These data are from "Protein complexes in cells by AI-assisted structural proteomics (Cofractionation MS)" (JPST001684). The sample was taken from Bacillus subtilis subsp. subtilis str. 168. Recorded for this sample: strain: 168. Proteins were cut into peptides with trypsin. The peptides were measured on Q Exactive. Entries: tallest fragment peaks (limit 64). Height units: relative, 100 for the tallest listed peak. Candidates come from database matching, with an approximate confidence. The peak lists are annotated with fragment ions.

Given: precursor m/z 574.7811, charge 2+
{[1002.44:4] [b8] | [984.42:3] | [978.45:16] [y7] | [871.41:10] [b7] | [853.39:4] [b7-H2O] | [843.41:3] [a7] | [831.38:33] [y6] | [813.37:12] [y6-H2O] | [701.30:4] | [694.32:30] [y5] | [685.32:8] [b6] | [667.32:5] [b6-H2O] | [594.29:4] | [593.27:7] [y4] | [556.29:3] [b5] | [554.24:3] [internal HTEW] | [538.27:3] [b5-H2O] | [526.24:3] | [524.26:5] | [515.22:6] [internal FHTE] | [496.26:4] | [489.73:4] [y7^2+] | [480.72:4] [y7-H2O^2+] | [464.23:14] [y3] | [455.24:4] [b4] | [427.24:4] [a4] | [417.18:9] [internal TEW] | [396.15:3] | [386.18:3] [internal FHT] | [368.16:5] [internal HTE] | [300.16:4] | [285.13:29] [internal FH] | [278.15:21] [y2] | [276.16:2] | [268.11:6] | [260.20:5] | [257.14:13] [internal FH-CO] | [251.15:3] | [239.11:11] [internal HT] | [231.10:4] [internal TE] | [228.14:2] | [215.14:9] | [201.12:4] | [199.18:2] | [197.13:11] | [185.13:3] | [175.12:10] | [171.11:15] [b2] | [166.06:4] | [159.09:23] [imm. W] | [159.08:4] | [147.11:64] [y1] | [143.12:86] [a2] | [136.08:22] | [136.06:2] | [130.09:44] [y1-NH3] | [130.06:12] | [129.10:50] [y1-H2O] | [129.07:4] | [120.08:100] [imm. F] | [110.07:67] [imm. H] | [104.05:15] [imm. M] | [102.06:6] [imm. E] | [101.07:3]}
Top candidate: GIFHTEWMK
Probability: 0.99
Modifications: none; Calculated mass: 1147.5485 Da; Precursor error: -0.7 ppm; Explained intensity: 85%; Bond coverage: 7 of 8; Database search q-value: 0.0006; Protein match: 6-phosphogluconate dehydrogenase, NADP(+)-dependent, decarboxylating (gndA, P80859); Residues: 461-469; Cleavage: one end was not made by the enzyme